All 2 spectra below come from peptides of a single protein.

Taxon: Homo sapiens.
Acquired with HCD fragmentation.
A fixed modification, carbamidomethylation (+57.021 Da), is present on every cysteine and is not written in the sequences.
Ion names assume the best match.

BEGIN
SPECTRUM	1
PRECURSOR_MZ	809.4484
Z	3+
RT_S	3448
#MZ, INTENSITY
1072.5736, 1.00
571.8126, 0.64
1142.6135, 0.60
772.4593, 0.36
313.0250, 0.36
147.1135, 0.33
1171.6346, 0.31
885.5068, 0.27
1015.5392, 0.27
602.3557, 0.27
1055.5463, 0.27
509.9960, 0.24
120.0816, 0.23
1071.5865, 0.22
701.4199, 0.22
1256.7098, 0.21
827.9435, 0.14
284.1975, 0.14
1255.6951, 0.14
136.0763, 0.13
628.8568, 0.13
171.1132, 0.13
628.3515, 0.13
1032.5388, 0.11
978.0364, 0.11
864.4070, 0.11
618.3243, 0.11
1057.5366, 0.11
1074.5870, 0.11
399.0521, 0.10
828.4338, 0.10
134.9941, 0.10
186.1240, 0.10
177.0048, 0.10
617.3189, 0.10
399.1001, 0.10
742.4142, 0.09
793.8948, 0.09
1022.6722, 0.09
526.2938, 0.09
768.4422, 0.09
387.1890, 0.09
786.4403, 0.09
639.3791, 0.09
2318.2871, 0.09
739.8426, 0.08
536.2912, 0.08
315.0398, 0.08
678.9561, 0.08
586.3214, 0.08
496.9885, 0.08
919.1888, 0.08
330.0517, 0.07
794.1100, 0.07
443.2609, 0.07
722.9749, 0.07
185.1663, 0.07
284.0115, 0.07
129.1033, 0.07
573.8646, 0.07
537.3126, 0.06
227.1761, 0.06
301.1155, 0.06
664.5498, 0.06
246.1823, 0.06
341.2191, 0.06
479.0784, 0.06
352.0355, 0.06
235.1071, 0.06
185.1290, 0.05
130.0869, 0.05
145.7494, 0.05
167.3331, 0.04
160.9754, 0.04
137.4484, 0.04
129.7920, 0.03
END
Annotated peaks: 147.1135 -> y1+ | 246.1823 -> y2+ | 602.3557 -> y5+ | 701.4199 -> y6+ | 772.4593 -> y7+ | 1015.5392 -> y9+ | 1072.5736 -> y10+ | 1171.6346 -> y11+ | 586.3214 -> y11++ | 526.2938 -> b5+ | 639.3791 -> b6+ | 786.4403 -> b7+ | 885.5068 -> b8+ | 1071.5865 -> b10+ | 1142.6135 -> b11+ | 1255.6951 -> b12+ | 129.1033 -> y1-H2O+ | 130.0869 -> y1-NH3+ | 1055.5463 -> y10-NH3+ | 768.4422 -> b7-H2O+ | 171.1132 -> a2+ | 185.1290 -> internal-AL | 284.1975 -> internal-ALV | 301.1155 -> internal-GNE | 341.2191 -> internal-QLV | 120.0816 -> imm F
Sequence: TPDLVLFVGEALVGNEAVDQLVK 98%

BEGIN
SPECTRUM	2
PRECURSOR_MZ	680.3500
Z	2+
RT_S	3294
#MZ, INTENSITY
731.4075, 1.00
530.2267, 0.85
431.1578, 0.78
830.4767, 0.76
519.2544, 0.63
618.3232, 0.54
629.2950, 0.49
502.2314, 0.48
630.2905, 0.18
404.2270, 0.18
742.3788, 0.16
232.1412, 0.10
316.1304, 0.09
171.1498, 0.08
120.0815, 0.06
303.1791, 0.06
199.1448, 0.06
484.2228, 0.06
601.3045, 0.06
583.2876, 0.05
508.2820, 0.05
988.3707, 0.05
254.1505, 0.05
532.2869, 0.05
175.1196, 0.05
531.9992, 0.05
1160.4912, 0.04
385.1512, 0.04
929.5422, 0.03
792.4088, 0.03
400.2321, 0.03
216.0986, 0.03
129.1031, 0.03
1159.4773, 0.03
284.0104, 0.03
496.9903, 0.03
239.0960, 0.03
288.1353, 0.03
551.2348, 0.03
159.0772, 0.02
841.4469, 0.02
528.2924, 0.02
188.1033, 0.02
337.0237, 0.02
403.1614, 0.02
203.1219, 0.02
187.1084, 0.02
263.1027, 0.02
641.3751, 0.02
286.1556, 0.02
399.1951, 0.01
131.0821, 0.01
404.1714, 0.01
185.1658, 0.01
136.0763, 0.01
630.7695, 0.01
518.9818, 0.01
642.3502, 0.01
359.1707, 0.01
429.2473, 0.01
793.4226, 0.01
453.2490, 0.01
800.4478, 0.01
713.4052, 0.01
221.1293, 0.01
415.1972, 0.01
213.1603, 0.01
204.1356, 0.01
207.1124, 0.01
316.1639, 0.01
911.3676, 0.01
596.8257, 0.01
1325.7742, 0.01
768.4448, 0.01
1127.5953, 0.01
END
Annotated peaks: 175.1196 -> y1+ | 232.1412 -> y2+ | 303.1791 -> y3+ | 404.2270 -> y4+ | 519.2544 -> y5+ | 618.3232 -> y6+ | 731.4075 -> y7+ | 830.4767 -> y8+ | 929.5422 -> y9+ | 316.1304 -> b3+ | 431.1578 -> b4+ | 530.2267 -> b5+ | 629.2950 -> b6+ | 742.3788 -> b7+ | 841.4469 -> b8+ | 286.1556 -> y3-NH3+ | 502.2314 -> y5-NH3+ | 288.1353 -> a3+ | 403.1614 -> a4+ | 601.3045 -> a6+ | 171.1498 -> internal-VV-CO | 185.1658 -> internal-VL-CO | 199.1448 -> internal-VV | 213.1603 -> internal-VL | 263.1027 -> internal-FD | 120.0815 -> imm F
Sequence: [Gln->pyro-Glu]-QGFDVVLVDTAGR 99%

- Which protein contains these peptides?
  Signal recognition particle receptor subunit alpha (SRPRA, P08240).

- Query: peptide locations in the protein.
  QGFDVVLVDTAGR (512-524), TPDLVLFVGEALVGNEAVDQLVK (543-565).

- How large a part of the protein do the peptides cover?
  Covered residues: 36/638 (6%).